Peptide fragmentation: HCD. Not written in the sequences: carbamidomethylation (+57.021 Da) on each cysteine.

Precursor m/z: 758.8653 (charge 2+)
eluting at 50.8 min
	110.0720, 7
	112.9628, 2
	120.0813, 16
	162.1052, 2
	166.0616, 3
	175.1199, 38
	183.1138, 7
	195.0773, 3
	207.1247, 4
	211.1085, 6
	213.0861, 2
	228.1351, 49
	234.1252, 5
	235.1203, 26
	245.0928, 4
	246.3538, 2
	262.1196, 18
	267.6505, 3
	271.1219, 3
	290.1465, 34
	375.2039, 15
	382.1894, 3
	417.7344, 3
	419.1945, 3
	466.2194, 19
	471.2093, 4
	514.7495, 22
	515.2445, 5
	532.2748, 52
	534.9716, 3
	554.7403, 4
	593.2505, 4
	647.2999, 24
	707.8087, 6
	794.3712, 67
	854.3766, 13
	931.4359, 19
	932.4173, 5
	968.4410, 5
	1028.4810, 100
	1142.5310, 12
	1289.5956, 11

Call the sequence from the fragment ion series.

The precursor ion at m/z 758.8653 carries charge 2+, so its neutral mass is 1515.716 Da.

Starting from water plus a proton (19.018), the y series reads from the C-terminus:
y1 175.1199: +156.1021 = R
y2 290.1465: +115.0266 = D
y3 419.1945: +129.0480 = E
y4 532.2748: +113.0803 = L/I
y5 647.2999: +115.0251 = D
y6 794.3712: +147.0713 = F
y7 931.4359: +137.0647 = H
y8 1028.4810: +97.0451 = P
y9 1142.5310: +114.0500 = N
y10 1289.5956: +147.0646 = F
The whole peptide (MH+) lies 227.13 above the last y ion, matching perhaps A + R, or L/I + N, or Q + V (order unknown)

Reading from the N-terminal end, the b series starts at a proton (1.007):
b2 228.1351: +227.1278 = perhaps A + R, or L/I + N, or Q + V (order unknown)
b3 375.2039: +147.0688 = F

Sequence with mass gaps: [227.1278 Da]FNPHFDLEDR. L = Leu or Ile.

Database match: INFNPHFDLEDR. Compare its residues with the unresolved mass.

- IN: calculated 227.127, observed 227.1278
Whole peptide: calculated 1515.711 Da, measured 1515.716.

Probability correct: 99%
Assigned peaks: 1028.4810 = y8 | 794.3712 = y6 | 532.2748 = y4 | 228.1351 = b2 | 175.1199 = y1 | 290.1465 = y2 | 235.1203 = PH internal | 647.2999 = y5 | 514.7495 = y8²⁺ | 466.2194 = y7²⁺ | 931.4359 = y7 | 262.1196 = NF internal | 120.0813 = F immonium | 375.2039 = b3 | 1142.5310 = y9 | 1289.5956 = y10 | 110.0720 = H immonium | 211.1085 = b2-NH3 | 515.2445 = y4-NH3 | 234.1252 = NF-CO internal | 207.1247 = PH-CO internal | 382.1894 = PHF internal | 419.1945 = y3